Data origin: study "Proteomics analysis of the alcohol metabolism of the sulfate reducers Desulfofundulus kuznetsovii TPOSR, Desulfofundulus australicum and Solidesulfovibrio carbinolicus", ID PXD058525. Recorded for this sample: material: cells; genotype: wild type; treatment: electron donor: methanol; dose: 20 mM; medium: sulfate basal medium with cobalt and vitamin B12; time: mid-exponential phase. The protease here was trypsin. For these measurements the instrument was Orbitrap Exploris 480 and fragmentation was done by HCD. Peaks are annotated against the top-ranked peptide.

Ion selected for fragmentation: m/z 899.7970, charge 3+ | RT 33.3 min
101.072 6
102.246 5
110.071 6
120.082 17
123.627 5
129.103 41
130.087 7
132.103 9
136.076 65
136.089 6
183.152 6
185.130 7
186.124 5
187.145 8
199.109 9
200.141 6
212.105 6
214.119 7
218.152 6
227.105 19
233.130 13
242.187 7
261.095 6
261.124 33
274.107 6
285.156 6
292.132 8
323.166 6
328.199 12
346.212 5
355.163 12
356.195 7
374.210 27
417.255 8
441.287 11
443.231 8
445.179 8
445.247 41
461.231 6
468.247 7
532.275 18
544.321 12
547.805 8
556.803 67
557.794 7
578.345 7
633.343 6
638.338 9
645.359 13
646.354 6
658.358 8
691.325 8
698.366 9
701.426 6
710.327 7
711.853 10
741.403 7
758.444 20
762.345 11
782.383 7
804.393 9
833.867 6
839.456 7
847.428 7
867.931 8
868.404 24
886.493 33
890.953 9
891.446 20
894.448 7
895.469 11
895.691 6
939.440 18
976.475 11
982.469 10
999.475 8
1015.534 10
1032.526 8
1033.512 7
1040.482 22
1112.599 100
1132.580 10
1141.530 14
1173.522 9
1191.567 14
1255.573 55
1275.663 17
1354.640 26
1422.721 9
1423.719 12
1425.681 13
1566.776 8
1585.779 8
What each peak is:
| m/z | ion |
|---|---|
| 218.152 | y(2) +AK |
| 346.212 | y(3) +Q |
| 461.231 | y(4) +D |
| 532.275 | y(5) +A |
| 645.359 | y(6) +I |
| 758.444 | y(7) +L |
| 886.493 | y(9) +GA |
| 1015.534 | y(10) +E |
| 1112.599 | y(11) +P |
| 556.803 | y(11)^2 |
| 1275.663 | y(12) +Y |
| 638.338 | y(12)^2 |
| 1566.776 | y(15) +AGY |
| 242.187 | b(2) +LK |
| 441.287 | b(5) +GAA |
| 443.231 | b(9)^2 |
| 1032.526 | b(10) +F |
| 1422.721 | b(14) |
| 711.853 | b(14)^2 |
| 1585.779 | b(15) +Y |
| 129.103 | y(1)-H2O |
| 130.087 | y(1)-NH3 |
| 200.141 | y(2)-H2O |
| 328.199 | y(3)-H2O |
| 741.403 | y(7)-NH3 |
| 547.805 | y(11)-H2O^2 |
| 1191.567 | y(23)-NH3^2 |
| 557.794 | b(11)-NH3^2 |
| 292.132 | int AGY |
| 355.163 | int PEGA |
| 445.179 | int PEAM[Oxidation] |
| 468.247 | int PEGAL |
| 101.072 | immonium Q |
| 120.082 | immonium F |
| 136.076 | immonium Y |
| 1423.719 | b(14) iso1 |
Peptide matches:
1. LKGAAPEAM[Oxidation]FVAGYYPEGALIADQAK, probability 99%
PTMs: oxidation on M9 | Formula: C123H189N29O37S | Calculated mass: 2696.3520 Da | Mass error: +6.4 ppm | Protein match: Branched chain amino acid ABC transporter substrate-binding protein (C3Y92_10800, A0A4P6HKD2) | Location: 224-249 | Order taken from the database: L1-K2, G3-A5, P6-M9, A12-Y14, G18-A19, A25-K26